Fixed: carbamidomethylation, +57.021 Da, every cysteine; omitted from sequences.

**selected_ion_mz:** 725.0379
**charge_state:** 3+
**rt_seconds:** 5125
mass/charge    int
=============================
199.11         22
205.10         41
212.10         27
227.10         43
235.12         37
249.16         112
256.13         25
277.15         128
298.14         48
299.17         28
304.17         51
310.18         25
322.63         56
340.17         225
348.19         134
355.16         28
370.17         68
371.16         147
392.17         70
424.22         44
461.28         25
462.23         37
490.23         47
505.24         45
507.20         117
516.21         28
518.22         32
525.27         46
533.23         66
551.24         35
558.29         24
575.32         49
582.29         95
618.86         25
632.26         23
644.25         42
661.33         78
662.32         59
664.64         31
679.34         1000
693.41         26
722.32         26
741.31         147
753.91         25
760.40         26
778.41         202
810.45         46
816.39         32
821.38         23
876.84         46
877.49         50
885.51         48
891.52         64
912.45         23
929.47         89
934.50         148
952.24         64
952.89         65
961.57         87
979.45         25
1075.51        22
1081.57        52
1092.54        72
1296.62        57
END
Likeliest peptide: LYAINPEAGYFGVVPGTNYK [99%]
PTMs: none | Elemental formula: C103H149N23O29 | Mass error: +1.2 ppm | Explained intensity: 69% | Backbone bonds with an ion: 14 of 19 | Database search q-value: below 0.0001 | Species: Myxococcus xanthus | Neutral mass: 2172.092 Da
Matched peaks: internal PE-CO = 199.11, internal FG = 205.10, internal NP = 212.10, internal PE = 227.10, a2 = 249.16, internal PGT = 256.13, b2 = 277.15, internal PEA = 298.14, internal AIN = 299.17, internal FGV = 304.17, y2 = 310.18, y6^2+ = 340.17, b3 = 348.19, internal PEAG = 355.16, internal PGTN = 370.17, y3 = 424.22, b4 = 461.28, internal YAIN = 462.23, internal PEAGY = 518.22, y4 = 525.27, internal PGTNY = 533.23, b5-NH3 = 558.29, b5 = 575.32, y5 = 582.29, y6-H2O = 661.33, y6-NH3 = 662.32, y6 = 679.34, y7-H2O = 760.40, y7 = 778.41, b9-NH3 = 912.45, b9 = 929.47, y9 = 934.50, b10-NH3 = 1075.51, y10 = 1081.57, b10 = 1092.54, b12 = 1296.62

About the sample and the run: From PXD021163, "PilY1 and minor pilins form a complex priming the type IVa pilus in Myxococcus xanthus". The sample is from Myxococcus xanthus DK 1622. Enzyme: trypsin. Acquisition was done on Q Exactive.